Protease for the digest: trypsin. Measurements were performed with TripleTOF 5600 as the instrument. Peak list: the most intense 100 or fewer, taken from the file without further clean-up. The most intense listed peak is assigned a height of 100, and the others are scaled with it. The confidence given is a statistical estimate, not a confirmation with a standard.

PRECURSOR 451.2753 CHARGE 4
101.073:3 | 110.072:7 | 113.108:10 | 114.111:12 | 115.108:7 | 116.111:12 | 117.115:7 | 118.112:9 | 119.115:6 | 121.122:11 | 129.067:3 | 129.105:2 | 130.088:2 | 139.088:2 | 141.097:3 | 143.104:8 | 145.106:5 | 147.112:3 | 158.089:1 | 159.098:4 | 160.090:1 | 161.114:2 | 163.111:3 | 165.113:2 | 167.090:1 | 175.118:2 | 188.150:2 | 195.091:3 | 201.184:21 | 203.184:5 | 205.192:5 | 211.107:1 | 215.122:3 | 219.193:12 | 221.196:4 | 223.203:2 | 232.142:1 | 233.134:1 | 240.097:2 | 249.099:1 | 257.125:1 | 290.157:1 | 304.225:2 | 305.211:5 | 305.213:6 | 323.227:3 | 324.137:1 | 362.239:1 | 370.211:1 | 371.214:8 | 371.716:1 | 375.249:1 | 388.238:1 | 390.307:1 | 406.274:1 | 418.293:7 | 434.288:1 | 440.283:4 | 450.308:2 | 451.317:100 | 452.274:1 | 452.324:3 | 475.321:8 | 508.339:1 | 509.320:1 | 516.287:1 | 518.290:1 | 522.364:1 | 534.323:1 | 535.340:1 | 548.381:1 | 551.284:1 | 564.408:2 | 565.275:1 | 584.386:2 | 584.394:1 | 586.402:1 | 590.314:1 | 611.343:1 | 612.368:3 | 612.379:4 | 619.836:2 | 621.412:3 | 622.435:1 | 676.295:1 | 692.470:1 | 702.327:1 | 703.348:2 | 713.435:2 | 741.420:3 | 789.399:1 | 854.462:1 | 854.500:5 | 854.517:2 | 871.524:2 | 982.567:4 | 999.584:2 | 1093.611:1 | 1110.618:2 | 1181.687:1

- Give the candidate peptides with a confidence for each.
  [+304.2054]-LGHELQQAGLK[+304.2054]
Posterior probability: 99%
Close rivals: none close

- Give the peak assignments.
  {"564.408": "y2", "621.412": "y3", "692.470": "y4", "418.293": "b1", "475.321": "b2", "612.379": "b3", "741.420": "b4", "371.214": "b4(2+)", "854.500": "b5", "982.567": "b6", "1110.618": "b7", "619.836": "b9(2+)", "434.288": "y1-NH3", "1093.611": "b7-NH3", "390.307": "a1", "584.386": "a3", "257.125": "internal-QAG", "370.211": "internal-LQQ", "110.072": "Imm-H", "305.213": "whole tag", "113.108": "reporter", "114.111": "reporter", "115.108": "reporter", "116.111": "reporter", "117.115": "reporter", "118.112": "reporter", "119.115": "reporter", "121.122": "reporter", "371.716": "b4(2+)+i"}

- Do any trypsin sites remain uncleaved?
  Count: 0.